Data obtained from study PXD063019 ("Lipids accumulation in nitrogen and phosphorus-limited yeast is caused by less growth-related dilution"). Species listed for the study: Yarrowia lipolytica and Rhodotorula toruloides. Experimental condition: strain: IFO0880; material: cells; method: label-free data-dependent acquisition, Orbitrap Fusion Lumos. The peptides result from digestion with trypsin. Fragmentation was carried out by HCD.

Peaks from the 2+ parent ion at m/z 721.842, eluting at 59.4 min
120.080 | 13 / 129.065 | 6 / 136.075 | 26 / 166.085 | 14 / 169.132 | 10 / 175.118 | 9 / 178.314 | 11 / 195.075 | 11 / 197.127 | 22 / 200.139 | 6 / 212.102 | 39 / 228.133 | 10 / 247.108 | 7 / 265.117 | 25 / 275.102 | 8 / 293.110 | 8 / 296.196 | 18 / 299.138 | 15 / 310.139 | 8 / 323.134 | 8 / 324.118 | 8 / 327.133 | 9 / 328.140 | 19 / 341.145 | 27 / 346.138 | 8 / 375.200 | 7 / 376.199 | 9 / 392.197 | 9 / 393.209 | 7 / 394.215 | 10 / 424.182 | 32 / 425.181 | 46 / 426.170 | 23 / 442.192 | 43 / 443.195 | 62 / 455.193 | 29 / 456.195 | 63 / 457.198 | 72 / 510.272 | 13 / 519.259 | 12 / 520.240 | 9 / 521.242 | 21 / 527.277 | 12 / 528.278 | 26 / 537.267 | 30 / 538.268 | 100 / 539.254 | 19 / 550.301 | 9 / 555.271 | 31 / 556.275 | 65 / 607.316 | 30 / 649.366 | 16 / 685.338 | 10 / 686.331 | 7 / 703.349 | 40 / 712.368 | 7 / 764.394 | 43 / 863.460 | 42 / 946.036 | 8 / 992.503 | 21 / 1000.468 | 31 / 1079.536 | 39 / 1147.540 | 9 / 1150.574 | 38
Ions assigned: 175.12 y1 +R; 550.30 y4 +EFV; 649.37 y5 +V; 764.39 y6 +D; 863.46 y7 +V; 992.50 y8 +E; 1079.54 y9 +S; 1150.57 y10 +A; 293.11 b2 +EY; 275.10 b2-18; 346.14 b3-18; 265.12 a2; 120.08 imm(F); 136.08 imm(Y)
Hits:
* EYASEVDVEFVR (confident)
Calculated mass: 1441.6725 Da; Intensity explained: 21%; Precursor neutral mass: 1441.669 Da; Residues the ladder does not order: E1-Y2, E9-V11